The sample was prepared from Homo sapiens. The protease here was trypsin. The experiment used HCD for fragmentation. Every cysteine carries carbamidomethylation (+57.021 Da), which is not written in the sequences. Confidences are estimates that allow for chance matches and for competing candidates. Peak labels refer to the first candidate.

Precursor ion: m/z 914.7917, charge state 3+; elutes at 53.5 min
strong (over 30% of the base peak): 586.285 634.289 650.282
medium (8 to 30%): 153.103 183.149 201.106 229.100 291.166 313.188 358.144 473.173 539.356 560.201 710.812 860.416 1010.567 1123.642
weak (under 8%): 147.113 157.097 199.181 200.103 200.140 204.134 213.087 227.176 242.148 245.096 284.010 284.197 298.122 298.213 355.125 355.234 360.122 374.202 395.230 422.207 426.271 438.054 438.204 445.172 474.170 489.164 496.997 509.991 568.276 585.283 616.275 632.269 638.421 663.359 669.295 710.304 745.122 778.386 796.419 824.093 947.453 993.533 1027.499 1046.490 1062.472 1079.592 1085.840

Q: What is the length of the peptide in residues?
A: 25 amino acid residues.

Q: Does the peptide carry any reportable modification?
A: Yes, it bears oxidation on M22.

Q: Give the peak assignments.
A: y1 147.113, a2 199.181, internal QA 200.103, internal PM-CO 201.106, y2 204.134, internal PD 213.087, b2 227.176, internal PM 229.100, internal LQ 242.148, internal ALV 284.197, y3 291.166, internal LQA 313.188, b3 355.234, internal PME 358.144, internal PDM[Oxidation] 360.122, y4-CH4SO 374.202, internal SPIP 395.230, b4 426.271, y4 438.204, internal SPME 445.172, internal PMED 473.173, b5 539.356, internal PMEDS 560.201, y6-CH4SO 586.285, y6-H2O 632.269, b6 638.421, y6 650.282, y13²⁺ 710.304, y13²⁺+i 710.812, y8-CH4SO 796.419, y8 860.416, y9 947.453, b9-NH3 993.533, y10 1062.472, b10 1123.642

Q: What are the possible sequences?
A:
1) LLQALVEENIISPMEDSPIPDM[Oxidation]SGK, probability 99%

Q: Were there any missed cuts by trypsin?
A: No missed cleavages.

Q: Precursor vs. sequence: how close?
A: The error is +1.1 ppm relative to the theoretical m/z of 914.7907.